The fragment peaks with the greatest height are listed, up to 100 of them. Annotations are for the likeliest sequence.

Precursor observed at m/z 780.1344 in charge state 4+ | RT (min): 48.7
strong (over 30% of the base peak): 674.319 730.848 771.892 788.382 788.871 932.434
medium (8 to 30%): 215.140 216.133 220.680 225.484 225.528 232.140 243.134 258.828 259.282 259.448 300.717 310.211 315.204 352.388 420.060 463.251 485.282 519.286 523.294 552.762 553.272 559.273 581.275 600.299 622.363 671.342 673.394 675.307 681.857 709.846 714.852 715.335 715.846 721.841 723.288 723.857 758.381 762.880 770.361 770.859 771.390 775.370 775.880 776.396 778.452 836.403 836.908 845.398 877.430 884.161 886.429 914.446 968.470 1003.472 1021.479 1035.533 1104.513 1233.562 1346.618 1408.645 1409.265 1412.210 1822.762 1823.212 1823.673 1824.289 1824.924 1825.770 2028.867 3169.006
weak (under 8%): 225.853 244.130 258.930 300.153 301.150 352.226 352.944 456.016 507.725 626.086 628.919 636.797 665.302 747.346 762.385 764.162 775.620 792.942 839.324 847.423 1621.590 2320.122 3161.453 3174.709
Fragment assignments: y15++ (771.892), b14++ (788.382), y9+ (932.434), b12++ (674.319), b16++ (886.429), b2+ (216.133), y11+ (1104.513), b13-NH3++ (715.335), y8+ (845.398), y10+ (1003.472), b13-H2O++ (714.852), b15++ (836.908), b13++ (723.857), y12+ (1233.562), y7+ (758.381), y11++ (552.762), y16++ (836.403), y15-H2O++ (762.880), y13+ (1346.618), b3+ (315.204), int PVL (310.211), y18++ (914.446), y4+ (463.251), precursor-NH3++++ (775.880), b16-H2O++ (877.430), y5+ (600.299), y6+ (671.342), b5+ (559.273), precursor-H2O++++ (775.620), b12-H2O++ (665.302), b11-H2O++ (636.797)
Best match: SKVEDKPFEETGVEPVLETASSSAHSTQK
P(correct): 0.99
Modified residues: none
Theoretical neutral mass: 3116.5150 Da
Matched intensity: 39%
Taxon: Homo sapiens
Precursor neutral mass: 3116.508 Da

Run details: Sample: Homo sapiens. Sample conditions: strain: HEK293; material: cell lysate; extract: GFP-Trap affinity pull-down. Proteins were cut into peptides with trypsin. Instrument: Q Exactive HF-X; fragmentation: HCD.